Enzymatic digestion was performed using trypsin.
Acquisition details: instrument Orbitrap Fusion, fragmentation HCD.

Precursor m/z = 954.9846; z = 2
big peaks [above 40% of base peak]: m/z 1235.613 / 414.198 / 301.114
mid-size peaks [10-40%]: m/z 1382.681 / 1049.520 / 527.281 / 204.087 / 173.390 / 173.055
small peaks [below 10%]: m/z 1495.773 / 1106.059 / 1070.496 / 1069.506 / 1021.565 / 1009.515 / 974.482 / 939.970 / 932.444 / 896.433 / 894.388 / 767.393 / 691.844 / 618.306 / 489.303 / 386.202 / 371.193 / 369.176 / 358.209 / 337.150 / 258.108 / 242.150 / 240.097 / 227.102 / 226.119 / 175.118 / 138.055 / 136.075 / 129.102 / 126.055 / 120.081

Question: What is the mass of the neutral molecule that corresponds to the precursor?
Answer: First m/z − 1.00728, then × 2: 1907.955 Da.

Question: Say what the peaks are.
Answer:
ion	m/z
imm(F)	120.081
y1-18	129.102
imm(Y)	136.075
b1	173.055
internal-PE	227.102
internal-QL	242.150
b2	301.114
internal-IFP	358.209
a3	386.202
b3	414.198
y4	489.303
b4	527.281
y10(2+)	618.306
y11(2+)	691.844
y6	767.393
y7	896.433
y8	1009.515
y10	1235.613
y11	1382.681
y12	1495.773

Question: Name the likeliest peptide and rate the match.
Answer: {"[Carbamyl]-EQLIFPEIEYDKVDK": "90%"}

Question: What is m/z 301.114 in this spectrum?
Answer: m/z 301.114 represents b2, namely the first 2 residues (EQ), charge 1+.

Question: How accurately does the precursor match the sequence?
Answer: The calculated m/z is 954.9831, so the error is +1.6 ppm.

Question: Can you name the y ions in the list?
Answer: y4, y6, y7, y8, y10, y11 and y12.

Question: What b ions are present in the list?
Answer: b1, b2, b3 and b4.